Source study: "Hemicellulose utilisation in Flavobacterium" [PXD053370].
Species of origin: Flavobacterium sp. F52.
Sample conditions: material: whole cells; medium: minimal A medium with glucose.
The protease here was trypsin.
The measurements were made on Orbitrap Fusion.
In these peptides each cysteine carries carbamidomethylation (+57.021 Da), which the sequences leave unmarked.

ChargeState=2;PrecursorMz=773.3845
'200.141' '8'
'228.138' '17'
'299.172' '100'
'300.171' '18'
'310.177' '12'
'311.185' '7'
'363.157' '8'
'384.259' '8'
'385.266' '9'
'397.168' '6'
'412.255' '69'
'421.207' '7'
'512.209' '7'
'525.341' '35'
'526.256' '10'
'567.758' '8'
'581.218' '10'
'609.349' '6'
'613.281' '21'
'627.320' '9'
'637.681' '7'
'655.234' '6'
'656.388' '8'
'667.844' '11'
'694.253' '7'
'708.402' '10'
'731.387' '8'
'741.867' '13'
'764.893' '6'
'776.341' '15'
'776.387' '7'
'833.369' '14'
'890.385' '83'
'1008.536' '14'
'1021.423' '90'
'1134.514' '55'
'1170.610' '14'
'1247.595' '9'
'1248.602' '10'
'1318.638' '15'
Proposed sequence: NIAIIMGGYSSEYK, 99%
Theoretical neutral mass: 1544.7545 Da | Matched intensity: 77% | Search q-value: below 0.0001 | Source protein: D-alanine--D-alanine ligase (ddl, A0A444VTY9) | Protein positions: 13-26
Annotated peaks: 200.141 a2, 228.138 b2, 299.172 b3, 310.177 y2, 384.259 a4, 412.255 b4, 421.207 y3-H2O, 525.341 b5, 526.256 y4, 567.758 y10++, 613.281 y5, 656.388 b6, 776.341 y6, 833.369 y7, 890.385 y8, 1021.423 y9, 1134.514 y10, 1247.595 y11, 1248.602 y11 isotope, 1318.638 y12